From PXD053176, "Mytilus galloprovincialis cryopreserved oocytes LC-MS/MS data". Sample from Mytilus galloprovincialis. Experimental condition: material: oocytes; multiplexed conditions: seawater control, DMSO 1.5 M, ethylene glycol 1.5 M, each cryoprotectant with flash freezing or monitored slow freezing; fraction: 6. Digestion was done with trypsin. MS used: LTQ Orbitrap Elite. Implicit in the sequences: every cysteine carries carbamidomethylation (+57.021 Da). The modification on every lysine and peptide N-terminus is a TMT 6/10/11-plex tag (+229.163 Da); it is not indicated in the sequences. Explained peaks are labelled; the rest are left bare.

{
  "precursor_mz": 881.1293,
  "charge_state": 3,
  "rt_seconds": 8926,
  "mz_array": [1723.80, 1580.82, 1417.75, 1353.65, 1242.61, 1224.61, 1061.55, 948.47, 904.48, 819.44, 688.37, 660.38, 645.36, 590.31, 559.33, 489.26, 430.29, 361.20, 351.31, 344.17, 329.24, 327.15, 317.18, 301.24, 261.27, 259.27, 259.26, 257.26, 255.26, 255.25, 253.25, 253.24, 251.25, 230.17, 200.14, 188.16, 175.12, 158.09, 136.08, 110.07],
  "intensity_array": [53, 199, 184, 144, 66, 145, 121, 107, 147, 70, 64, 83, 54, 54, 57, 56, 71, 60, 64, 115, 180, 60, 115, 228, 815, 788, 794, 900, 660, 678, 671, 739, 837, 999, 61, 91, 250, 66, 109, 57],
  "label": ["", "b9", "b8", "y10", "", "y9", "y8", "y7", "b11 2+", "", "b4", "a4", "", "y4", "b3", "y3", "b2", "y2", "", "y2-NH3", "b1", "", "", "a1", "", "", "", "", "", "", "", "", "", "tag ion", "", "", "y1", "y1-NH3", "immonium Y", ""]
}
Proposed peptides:
* VTEENKEEYINLMTQWR (confidence 99%)
PTMs: only the fixed ones
Elemental formula: C111[13C]8H187N27[15N]2O36S
Monoisotopic mass: 2640.3623 Da
Intensity explained: 31%
Cleavages seen: 13 of 16
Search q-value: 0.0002
From protein: E3 ubiquitin-protein ligase (MGAL_10B041534, A0A8B6GSM7)
Position in protein: 677-693
Protein's organism: Mytilus galloprovincialis
Neutral mass: 2640.366 Da
Order taken from the database: N5-E7, L12-M13